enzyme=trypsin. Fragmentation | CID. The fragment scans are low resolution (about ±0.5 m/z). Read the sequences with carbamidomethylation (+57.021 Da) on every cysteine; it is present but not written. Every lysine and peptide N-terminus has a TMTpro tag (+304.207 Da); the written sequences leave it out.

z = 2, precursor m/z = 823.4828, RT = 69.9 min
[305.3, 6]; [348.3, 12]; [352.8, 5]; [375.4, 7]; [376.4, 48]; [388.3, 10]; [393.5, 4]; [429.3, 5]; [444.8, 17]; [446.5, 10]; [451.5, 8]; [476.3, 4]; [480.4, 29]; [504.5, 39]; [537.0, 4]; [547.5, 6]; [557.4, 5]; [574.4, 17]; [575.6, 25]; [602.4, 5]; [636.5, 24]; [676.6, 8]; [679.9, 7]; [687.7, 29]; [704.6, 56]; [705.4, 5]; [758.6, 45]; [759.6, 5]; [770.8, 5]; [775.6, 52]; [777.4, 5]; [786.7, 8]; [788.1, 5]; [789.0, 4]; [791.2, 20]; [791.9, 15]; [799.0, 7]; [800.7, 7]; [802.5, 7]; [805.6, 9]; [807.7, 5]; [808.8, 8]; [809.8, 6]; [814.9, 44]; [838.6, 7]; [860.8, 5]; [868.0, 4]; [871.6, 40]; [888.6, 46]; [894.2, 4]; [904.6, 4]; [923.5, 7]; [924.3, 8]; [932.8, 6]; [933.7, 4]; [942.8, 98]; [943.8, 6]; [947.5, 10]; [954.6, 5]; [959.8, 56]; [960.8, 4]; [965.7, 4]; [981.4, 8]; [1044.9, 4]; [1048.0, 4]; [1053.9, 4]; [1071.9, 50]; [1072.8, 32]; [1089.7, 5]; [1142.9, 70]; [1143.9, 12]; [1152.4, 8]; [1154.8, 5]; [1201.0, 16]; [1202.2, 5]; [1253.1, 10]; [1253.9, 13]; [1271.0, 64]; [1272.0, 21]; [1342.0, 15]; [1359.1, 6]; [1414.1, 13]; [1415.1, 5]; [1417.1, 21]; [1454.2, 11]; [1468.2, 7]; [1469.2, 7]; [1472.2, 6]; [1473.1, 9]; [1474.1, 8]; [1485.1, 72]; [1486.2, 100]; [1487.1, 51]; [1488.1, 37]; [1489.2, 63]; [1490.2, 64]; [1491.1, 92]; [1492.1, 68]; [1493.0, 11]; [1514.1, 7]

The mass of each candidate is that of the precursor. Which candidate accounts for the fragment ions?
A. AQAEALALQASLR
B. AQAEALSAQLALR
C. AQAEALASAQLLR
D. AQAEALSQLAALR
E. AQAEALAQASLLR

A
Matched b and y ion counts: 20 for A, 14 for B, 16 for C, 14 for D and 16 for E.

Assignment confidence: near certain
Labelled peaks:
348.3,a1
375.4,y3
376.4,b1
446.5,y4
504.5,b2
547.5,a3
574.4,y5
575.6,b3
676.6,a4
687.7,y6
704.6,b4
758.6,y7
759.6,y7 13C
775.6,b5
814.9,prec-H2O++
860.8,a6
871.6,y8
888.6,b6
942.8,y9
943.8,y9 13C
959.8,b7
960.8,b7 13C
1044.9,a8
1053.9,y10-H2O
1071.9,y10
1142.9,y11
1143.9,y11 13C
1201.0,b9
1202.2,b9 13C
1253.9,b10-H2O or y12-NH3
1271.0,y12
1359.1,b11